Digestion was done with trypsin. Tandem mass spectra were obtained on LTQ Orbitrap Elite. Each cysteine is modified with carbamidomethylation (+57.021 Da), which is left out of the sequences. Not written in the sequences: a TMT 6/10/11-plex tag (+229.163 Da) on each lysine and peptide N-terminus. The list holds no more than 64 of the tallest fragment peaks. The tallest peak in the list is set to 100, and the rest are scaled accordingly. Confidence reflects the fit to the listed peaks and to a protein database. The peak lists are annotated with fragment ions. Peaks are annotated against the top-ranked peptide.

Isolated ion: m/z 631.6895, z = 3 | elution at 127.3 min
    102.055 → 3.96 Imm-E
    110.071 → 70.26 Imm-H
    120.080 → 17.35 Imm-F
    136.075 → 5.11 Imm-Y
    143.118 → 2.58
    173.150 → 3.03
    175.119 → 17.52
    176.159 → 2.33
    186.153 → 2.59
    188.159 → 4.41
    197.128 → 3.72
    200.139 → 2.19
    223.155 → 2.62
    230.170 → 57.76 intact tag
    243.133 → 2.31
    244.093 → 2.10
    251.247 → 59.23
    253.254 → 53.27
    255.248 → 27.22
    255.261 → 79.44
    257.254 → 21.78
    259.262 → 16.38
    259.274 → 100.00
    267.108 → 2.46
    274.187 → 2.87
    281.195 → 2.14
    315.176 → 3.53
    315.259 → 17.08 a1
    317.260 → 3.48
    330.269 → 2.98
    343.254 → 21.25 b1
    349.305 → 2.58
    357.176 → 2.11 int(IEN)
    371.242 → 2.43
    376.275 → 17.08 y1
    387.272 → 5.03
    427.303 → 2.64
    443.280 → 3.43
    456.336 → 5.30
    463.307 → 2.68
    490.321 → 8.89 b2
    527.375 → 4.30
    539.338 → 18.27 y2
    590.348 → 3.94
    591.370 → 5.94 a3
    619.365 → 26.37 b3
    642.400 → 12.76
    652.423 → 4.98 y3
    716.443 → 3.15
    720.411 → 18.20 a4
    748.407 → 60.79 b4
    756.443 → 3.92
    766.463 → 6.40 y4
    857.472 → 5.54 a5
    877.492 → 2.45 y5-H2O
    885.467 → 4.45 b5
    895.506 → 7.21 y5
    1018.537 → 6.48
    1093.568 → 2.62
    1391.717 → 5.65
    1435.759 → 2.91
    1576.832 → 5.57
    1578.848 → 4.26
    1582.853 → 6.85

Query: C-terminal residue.
That is lysine (K).

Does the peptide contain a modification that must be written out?
Negative.

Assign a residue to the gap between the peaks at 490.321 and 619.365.
The separation is 129.044, consistent with glutamate (E) at residue mass 129.043.

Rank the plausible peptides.
IFEEHIENLYK 99%
Apparently also in the isolation window: ILADNFDKELVR/3 at m/z 631.04, with y1 175.119, y2 274.187, y3 387.272, b2 456.336, b3 527.375, b4 642.400, b5 756.443, b7 1018.537